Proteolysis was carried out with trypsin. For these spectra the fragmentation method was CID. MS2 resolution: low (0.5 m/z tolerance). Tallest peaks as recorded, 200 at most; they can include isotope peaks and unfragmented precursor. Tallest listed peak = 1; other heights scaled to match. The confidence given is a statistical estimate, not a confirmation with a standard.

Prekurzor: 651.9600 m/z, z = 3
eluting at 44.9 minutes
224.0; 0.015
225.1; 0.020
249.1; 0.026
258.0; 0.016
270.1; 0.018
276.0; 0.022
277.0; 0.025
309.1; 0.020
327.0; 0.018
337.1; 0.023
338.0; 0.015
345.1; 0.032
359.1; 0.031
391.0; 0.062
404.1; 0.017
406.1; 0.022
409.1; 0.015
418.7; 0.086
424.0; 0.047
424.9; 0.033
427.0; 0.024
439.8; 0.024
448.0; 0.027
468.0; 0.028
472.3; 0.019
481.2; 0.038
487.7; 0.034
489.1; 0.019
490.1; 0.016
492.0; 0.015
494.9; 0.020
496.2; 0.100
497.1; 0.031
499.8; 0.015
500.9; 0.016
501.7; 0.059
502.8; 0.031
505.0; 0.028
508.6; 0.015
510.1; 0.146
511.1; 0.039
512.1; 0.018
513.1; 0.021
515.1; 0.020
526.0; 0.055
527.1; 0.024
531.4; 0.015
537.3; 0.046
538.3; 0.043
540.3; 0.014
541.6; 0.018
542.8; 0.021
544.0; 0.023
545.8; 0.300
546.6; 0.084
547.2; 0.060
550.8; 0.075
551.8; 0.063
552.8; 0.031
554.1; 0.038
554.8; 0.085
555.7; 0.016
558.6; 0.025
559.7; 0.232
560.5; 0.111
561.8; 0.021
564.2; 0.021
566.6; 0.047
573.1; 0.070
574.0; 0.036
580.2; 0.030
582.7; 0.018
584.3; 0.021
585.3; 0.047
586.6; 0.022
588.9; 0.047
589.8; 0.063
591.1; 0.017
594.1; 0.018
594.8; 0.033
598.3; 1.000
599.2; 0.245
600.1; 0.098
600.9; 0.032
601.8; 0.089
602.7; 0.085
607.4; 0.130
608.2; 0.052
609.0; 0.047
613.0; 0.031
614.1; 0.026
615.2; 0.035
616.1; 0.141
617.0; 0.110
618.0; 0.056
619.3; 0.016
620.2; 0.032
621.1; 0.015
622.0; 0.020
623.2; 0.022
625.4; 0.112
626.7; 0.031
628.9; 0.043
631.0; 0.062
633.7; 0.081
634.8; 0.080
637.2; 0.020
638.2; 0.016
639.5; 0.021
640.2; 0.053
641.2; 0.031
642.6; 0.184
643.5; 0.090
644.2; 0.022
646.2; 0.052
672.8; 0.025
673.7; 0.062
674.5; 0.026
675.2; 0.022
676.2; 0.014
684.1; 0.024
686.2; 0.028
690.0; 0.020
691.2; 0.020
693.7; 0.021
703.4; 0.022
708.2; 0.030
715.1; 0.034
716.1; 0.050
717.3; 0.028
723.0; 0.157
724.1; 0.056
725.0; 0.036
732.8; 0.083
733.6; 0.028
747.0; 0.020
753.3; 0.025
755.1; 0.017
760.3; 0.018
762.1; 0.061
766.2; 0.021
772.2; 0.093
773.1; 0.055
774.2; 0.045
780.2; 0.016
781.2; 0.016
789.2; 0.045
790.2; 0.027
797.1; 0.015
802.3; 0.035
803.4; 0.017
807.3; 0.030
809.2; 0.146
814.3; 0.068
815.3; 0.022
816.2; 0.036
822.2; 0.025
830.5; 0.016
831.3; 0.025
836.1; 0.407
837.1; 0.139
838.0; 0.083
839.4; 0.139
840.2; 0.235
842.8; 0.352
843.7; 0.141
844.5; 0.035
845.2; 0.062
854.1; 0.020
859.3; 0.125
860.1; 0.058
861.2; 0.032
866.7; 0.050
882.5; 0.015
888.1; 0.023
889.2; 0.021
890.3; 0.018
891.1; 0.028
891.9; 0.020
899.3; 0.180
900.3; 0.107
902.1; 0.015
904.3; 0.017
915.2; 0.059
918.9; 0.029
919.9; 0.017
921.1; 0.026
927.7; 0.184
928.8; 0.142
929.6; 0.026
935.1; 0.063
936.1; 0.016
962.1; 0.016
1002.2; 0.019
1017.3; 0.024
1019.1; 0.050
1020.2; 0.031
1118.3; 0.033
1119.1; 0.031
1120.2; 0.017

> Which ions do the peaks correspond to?
y6+ (723.0), y7+ (836.1), y7++ (418.7), y12++ (732.8), y14++ (842.8), y15++ (899.3), y16++ (927.7), b9++ (510.1), b10++ (559.7), b11++ (616.1), b15++ (840.2), y6+ iso1 (724.1), y7+ iso1 (837.1)

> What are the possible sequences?
1. VGLGYDHNYVLDC(cam)GDEK 99%

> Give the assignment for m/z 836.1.
m/z 836.1: y7+, the last 7 residues (LDCGDEK), charge 1+.